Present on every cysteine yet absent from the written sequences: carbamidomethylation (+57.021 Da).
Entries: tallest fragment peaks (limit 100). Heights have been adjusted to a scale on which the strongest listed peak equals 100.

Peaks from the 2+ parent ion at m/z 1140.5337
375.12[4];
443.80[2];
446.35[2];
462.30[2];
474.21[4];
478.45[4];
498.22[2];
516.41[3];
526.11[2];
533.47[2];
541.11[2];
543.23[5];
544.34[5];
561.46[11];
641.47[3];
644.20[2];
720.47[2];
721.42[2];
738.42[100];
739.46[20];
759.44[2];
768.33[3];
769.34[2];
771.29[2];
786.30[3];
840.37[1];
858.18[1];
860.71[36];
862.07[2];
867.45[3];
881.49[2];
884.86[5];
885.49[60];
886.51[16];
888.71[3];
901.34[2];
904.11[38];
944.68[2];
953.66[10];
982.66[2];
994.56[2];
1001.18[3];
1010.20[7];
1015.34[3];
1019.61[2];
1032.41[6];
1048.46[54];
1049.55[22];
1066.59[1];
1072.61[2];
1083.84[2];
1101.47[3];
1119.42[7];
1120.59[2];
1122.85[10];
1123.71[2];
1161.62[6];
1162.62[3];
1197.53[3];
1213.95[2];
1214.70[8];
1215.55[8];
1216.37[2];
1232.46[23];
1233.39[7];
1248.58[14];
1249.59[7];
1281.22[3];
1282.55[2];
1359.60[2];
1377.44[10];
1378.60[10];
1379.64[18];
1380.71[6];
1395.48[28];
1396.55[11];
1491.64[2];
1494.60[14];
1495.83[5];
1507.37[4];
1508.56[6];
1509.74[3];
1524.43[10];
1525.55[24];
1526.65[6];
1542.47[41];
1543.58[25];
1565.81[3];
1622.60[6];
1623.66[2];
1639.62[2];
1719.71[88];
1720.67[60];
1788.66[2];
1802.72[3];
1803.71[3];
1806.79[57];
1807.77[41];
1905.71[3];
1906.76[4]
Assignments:
  375.12 b3+
  446.35 a4+
  474.21 b4+
  478.45 y4+
  543.23 b5-H2O+
  544.34 b5-NH3+
  561.46 b5+
  738.42 y6+
  739.46 y6+ 13C
  768.33 b8-H2O+
  786.30 b8+
  860.71 y15++
  867.45 y7-H2O+
  885.49 y7+
  886.51 y7+ 13C
  901.34 b9+
  904.11 y16++
  953.66 y17++
  1015.34 b10-NH3+
  1032.41 b10+
  1048.46 y8+
  1049.55 y8+ 13C
  1101.47 b11-H2O+
  1119.42 b11+
  1120.59 b11+ 13C
  1161.62 y9+
  1162.62 y9+ 13C
  1214.70 b12-H2O+
  1232.46 b12+
  1233.39 b12+ 13C
  1248.58 y10+
  1249.59 y10+ 13C
  1378.60 b13-NH3+
  1379.64 y11+
  1380.71 y11+ 13C
  1395.48 b13+
  1396.55 b13+ 13C
  1494.60 y12+
  1525.55 b14-NH3+
  1526.65 b14-NH3+ 13C
  1542.47 b14+
  1543.58 b14+ 13C
  1565.81 y13+
  1719.71 y15+
  1720.67 y15+ 13C
  1788.66 y16-H2O+
  1802.72 b16+
  1803.71 b16+ 13C
  1806.79 y16+
  1807.77 y16+ 13C
  1905.71 y17+
  1906.76 y17+ 13C
First choice: FNIVSPGADMSIYFPYSESR
Estimated probability: 99%
PTMs: none
Formula: C104H150N24O32S
Monoisotopic mass: 2279.0569 Da
Precursor error: -1.8 ppm
Precursor neutral mass: 2279.053 Da

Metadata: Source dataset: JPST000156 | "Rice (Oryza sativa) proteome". Sample from Oryza sativa. Tryptic digests of cultured rice cell proteins, optionally fractionated by SCX or IEF; nanoLC-MS/MS on an LTQ Orbitrap hybrid ion trap-orbitrap. Sample conditions: material: undifferentiated cultured cells; extract: tryptic digest. Proteolysis: trypsin. MS/MS acquired on LTQ Orbitrap. MS2 resolution: low (0.5 m/z tolerance).